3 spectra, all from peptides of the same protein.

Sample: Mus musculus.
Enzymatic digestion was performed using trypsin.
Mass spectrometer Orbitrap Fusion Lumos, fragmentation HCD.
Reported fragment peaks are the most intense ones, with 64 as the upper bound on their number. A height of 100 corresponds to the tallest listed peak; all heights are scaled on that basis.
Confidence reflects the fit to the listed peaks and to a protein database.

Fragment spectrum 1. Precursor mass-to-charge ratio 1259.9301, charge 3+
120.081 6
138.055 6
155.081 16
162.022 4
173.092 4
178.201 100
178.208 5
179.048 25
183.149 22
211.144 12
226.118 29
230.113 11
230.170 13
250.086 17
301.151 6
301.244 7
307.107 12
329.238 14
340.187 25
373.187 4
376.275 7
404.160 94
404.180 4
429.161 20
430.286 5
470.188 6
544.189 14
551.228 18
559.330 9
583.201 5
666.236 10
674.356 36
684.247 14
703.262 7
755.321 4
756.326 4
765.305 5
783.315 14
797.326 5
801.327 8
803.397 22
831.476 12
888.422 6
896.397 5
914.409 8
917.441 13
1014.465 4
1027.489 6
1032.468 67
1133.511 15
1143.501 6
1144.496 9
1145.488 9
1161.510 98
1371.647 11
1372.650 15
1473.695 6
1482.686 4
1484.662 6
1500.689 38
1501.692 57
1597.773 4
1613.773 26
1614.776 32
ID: [+229.1629]-VTEDENDEPIEIPSEDDGTVLLSTVTAQFPGAC[+57.0215] (confident)
Explained peaks: [(1161.510, "b8"), (404.160, "y4"), (1032.468, "b7"), (1501.692, "b11 M+1"), (1500.689, "b11"), (674.356, "b4"), (1614.776, "b12 M+1"), (226.118, "int. PGA"), (1613.773, "b12"), (179.048, "y1"), (340.187, "int. EPI"), (183.149, "int. PI-CO"), (803.397, "b5"), (429.161, "int. PSED"), (551.228, "y5"), (250.086, "y2"), (155.081, "int. PG"), (1372.650, "b10 M+1"), (1133.511, "a8"), (329.238, "b1"), (544.189, "int. PSEDD"), (917.441, "b6"), (230.170, "intact tag"), (307.107, "y3"), (211.144, "int. PI"), (1371.647, "b10"), (559.330, "b3"), (301.244, "a1"), (120.081, "immonium F"), (301.151, "int. TAQ"), (1143.501, "b8-H2O"), (430.286, "b2"), (1482.686, "b11-H2O"), (373.187, "int. QFP"), (1014.465, "b7-H2O"), (173.092, "int. TA")]

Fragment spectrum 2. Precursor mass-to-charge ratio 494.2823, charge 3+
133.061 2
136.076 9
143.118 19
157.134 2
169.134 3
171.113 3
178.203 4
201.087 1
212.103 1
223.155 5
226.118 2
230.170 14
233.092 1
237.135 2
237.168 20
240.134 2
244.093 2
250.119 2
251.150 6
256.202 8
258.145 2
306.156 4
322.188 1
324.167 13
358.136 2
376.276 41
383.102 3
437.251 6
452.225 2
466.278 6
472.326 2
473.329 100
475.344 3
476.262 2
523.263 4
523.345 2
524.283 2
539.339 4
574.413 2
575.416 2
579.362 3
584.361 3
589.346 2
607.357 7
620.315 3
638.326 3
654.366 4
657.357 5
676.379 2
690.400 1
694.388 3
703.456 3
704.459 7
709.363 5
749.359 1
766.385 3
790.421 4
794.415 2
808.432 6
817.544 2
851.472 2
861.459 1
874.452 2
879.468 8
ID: GISVHISNAEPK[+229.1629] (confident)
Explained peaks: [(473.329, "y2"), (376.276, "y1"), (237.168, "y2++"), (143.118, "a2"), (230.170, "intact tag"), (324.167, "int. SVH"), (879.468, "b9"), (607.357, "b6"), (251.150, "int. HI"), (437.251, "int. ISVH"), (808.432, "b8"), (223.155, "int. HI-CO"), (306.156, "int. SVH-H2O"), (790.421, "b8-H2O"), (579.362, "a6"), (694.388, "b7"), (584.361, "y3-H2O"), (171.113, "b2"), (452.225, "int. HISN"), (258.145, "b3"), (240.134, "b3-H2O"), (237.135, "int. VH"), (589.346, "b6-H2O"), (676.379, "b7-H2O"), (851.472, "a9"), (476.262, "b5-H2O"), (201.087, "int. AE"), (861.459, "b9-H2O")]

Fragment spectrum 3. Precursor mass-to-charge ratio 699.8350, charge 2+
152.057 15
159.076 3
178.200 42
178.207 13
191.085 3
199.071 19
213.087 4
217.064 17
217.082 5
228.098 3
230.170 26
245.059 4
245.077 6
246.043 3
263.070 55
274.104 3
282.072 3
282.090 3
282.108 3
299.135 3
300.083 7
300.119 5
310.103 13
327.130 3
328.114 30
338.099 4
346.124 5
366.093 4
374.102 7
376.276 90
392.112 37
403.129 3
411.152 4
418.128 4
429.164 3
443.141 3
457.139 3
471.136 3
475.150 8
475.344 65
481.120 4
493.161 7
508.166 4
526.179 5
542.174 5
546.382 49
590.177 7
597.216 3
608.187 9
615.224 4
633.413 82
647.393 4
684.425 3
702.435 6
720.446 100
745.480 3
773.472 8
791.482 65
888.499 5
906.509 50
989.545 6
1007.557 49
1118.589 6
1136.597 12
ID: M[+15.9949]DETDASSAVK[+229.1629] (confident)
Explained peaks: [(720.446, "y5"), (376.276, "y1"), (633.413, "y4"), (475.344, "y2"), (791.482, "y6"), (263.070, "b2"), (906.509, "y7"), (1007.557, "y8"), (546.382, "y3"), (392.112, "b3"), (328.114, "b3-CH4SO"), (230.170, "intact tag"), (199.071, "b2-CH4SO"), (1136.597, "y9"), (608.187, "b5"), (773.472, "y6-H2O"), (475.150, "b4-H2O"), (374.102, "b3-H2O"), (493.161, "b4"), (590.177, "b5-H2O"), (702.435, "y5-H2O"), (989.545, "y8-H2O"), (1118.589, "y9-H2O"), (245.077, "int. DE"), (888.499, "y7-H2O"), (346.124, "int. DET"), (217.082, "int. TD"), (245.059, "b2-H2O"), (615.224, "b6-CH4SO"), (429.164, "b4-CH4SO"), (159.076, "int. AS"), (274.104, "int. DAS")]

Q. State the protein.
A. TAR DNA-binding protein 43 (Tardbp, Q921F2).

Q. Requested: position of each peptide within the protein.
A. VTEDENDEPIEIPSEDDGTVLLSTVTAQFPGAC (7-39), MDETDASSAVK (85-95), GISVHISNAEPK (252-263).

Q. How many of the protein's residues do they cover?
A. 56 of 414 residues covered (14%).